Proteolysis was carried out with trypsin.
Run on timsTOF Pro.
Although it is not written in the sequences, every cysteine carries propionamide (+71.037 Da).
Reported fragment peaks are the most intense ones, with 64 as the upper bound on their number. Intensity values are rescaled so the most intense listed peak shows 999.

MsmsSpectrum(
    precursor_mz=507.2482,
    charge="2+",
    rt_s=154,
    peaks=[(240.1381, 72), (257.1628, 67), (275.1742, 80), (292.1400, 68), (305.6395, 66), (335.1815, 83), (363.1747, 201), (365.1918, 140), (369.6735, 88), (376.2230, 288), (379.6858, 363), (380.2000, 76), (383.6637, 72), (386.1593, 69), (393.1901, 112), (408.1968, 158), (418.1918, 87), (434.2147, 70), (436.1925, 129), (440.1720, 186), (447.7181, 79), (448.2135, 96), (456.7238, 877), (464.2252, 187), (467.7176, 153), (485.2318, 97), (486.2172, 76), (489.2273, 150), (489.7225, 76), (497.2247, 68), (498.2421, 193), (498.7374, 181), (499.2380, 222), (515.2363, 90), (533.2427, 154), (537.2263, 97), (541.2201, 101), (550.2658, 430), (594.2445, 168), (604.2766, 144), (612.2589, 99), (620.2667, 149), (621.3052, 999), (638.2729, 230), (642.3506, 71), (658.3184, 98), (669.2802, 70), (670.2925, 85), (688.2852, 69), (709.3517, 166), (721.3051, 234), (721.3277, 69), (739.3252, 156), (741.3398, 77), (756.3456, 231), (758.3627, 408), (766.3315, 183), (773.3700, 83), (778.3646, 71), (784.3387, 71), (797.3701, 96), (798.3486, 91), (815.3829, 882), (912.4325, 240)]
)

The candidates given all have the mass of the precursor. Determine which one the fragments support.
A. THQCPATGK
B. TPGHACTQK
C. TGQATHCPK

B = TPGHACTQK.

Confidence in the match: 99%
Explained peaks: 257.16 y2-H2O | 275.17 y2 | 292.14 internal-PGH | 365.19 a4 | 376.22 y3 | 379.69 y6++ | 393.19 b4 | 408.20 y7++ | 440.17 internal-GHAC | 447.72 y8-H2O++ | 448.21 y8-NH3++ | 456.72 y8++ | 464.23 b5 | 498.24 parent-H2O++ | 498.74 parent-NH3++ | 499.24 parent-NH3++ 13C | 533.24 y4-NH3 | 537.23 internal-PGHAC | 550.27 y4 | 604.28 y5-NH3 | 620.27 b6-H2O | 621.31 y5 | 638.27 b6 | 721.31 b7-H2O | 739.33 b7 | 741.34 y6-NH3 | 758.36 y6 | 797.37 y7-H2O | 798.35 y7-NH3 | 815.38 y7 | 912.43 y8